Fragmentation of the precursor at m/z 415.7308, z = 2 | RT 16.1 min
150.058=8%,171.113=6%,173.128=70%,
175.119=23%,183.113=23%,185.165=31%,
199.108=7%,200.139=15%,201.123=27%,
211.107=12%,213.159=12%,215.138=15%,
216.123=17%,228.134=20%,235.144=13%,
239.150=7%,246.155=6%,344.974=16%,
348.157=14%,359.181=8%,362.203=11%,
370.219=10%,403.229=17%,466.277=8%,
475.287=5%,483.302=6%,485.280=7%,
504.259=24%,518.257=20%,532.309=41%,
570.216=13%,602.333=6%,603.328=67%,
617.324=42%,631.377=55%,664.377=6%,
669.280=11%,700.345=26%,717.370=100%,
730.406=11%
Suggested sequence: LNVRPTM
Estimated probability: 0.99
Modified residues: none
Molecular formula: C35H63N11O10S
Calculated monoisotopic mass: 829.4480 Da
Share of listed intensity explained: 38%
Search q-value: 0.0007
Order taken from the database: P5-T6
Peak identities:
150.058=8% = y1,171.113=6% = none,173.128=70% = none,
175.119=23% = none,183.113=23% = none,185.165=31% = none,
199.108=7% = none,200.139=15% = a2,201.123=27% = none,
211.107=12% = b2-17,213.159=12% = none,215.138=15% = none,
216.123=17% = none,228.134=20% = b2,235.144=13% = none,
239.150=7% = none,246.155=6% = none,344.974=16% = none,
348.157=14% = y3,359.181=8% = none,362.203=11% = none,
370.219=10% = NVR internal,403.229=17% = none,466.277=8% = b4-17,
475.287=5% = none,483.302=6% = b4,485.280=7% = none,
504.259=24% = y4,518.257=20% = none,532.309=41% = none,
570.216=13% = none,602.333=6% = none,603.328=67% = y5,
617.324=42% = none,631.377=55% = none,664.377=6% = b6-17,
669.280=11% = none,700.345=26% = y6-17,717.370=100% = y6,
730.406=11% = none
Another precursor seems to contribute: VLVDVER (2+), giving 175.119: y1; 213.159: b2; 403.229: y3; 518.257: y4; 617.324: y5; 730.406: y6

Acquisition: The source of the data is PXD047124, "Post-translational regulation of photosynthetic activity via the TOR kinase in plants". The sample was sourced from Nicotiana benthamiana. Recorded for this sample: material: leaf; treatment: AZD-8055 (TOR inhibitor); dose: 10 µM. The proteins were cleaved with trypsin. The peptide ions were fragmented by HCD; the mass spectrometer was Q Exactive.